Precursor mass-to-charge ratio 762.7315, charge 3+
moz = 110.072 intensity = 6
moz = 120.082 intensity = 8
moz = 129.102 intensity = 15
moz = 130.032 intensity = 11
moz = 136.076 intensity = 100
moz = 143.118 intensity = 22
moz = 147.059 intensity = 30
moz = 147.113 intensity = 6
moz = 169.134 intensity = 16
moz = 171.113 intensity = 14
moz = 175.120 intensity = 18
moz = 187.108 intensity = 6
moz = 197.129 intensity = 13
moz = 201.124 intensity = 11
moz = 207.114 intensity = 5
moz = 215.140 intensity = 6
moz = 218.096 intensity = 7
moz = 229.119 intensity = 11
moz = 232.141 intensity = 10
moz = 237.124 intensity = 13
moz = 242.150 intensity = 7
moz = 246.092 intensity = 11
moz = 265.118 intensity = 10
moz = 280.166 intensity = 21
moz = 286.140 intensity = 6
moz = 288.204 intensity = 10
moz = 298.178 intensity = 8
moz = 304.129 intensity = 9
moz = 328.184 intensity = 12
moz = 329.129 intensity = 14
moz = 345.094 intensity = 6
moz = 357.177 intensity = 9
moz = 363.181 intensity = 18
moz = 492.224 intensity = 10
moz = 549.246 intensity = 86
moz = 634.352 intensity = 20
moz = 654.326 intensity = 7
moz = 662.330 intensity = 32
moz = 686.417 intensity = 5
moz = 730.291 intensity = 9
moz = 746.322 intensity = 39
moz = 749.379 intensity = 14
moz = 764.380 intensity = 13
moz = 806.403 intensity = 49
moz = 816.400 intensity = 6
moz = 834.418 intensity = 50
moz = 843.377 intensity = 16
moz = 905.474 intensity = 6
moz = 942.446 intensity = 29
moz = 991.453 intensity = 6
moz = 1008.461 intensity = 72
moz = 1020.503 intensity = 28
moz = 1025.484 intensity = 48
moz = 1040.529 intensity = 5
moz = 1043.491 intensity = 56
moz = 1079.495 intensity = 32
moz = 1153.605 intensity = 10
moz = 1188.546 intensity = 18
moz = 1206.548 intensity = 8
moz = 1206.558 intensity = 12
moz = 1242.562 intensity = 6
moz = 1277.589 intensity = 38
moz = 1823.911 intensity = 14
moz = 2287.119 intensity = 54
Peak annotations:
175.120 y1
288.204 y2
634.352 y6
749.379 y7
806.403 y8
905.474 y9
1020.503 y10
171.113 b2
286.140 b3
357.177 b4
1040.529 b10
1153.605 b11
143.118 a2
Plausible peptides:
1. GIDALKEPESLLDVGN(deam)SGTTIR [99%]
PTMs: deamidation on N16; Monoisotopic mass: 2285.1751 Da; Bonds covered: 12 of 21; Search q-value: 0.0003; From protein: 3-phosphoshikimate 1-carboxyvinyltransferase (aroA, P20691); Protein positions: 74-95; Organism: Bacillus subtilis

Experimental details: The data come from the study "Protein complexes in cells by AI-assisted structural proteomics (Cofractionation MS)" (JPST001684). Sampled organism(s): Bacillus subtilis subsp. subtilis str. 168. Sample details: strain: 168. The protease here was trypsin. For these measurements the instrument was Q Exactive.